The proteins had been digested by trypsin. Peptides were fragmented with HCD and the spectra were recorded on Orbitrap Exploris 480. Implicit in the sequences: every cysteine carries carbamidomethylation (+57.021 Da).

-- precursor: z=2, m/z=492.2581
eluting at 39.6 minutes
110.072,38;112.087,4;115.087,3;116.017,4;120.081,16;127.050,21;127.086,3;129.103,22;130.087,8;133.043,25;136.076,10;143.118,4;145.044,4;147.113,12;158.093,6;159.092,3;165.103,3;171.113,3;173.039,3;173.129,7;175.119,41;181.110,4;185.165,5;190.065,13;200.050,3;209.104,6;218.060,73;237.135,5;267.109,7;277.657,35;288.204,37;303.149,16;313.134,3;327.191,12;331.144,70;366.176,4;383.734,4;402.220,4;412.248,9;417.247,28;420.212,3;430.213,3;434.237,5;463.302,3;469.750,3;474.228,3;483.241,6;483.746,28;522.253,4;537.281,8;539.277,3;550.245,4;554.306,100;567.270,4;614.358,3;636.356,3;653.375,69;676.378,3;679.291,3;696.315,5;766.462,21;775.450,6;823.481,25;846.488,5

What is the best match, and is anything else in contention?
1. CGLVHELR: 0.99

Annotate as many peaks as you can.
110.072  immonium H
112.087  immonium R-NH3
133.043  a1
143.118  GL-CO internal
158.093  y1-NH3
171.113  GL internal
175.119  y1
190.065  a2
200.050  b2-H2O
218.060  b2
237.135  VH internal
267.109  HE internal
277.657  y4++
288.204  y2
303.149  a3
313.134  b3-H2O
327.191  y5++
331.144  b3
366.176  VHE internal
383.734  y6++
402.220  a4
412.248  y7++
417.247  y3
430.213  b4
483.746  prec-NH3++
537.281  y4-NH3
539.277  a5
554.306  y4
567.270  b5
653.375  y5
696.315  b6
766.462  y6
823.481  y7

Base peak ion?
That's y4 at m/z 554.306, in other words the last 4 residues (HELR), charge 1+.

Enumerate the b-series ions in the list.
b2, b3, b4, b5 and b6.

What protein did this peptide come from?
Lysozyme (P48816), residues 24 to 31.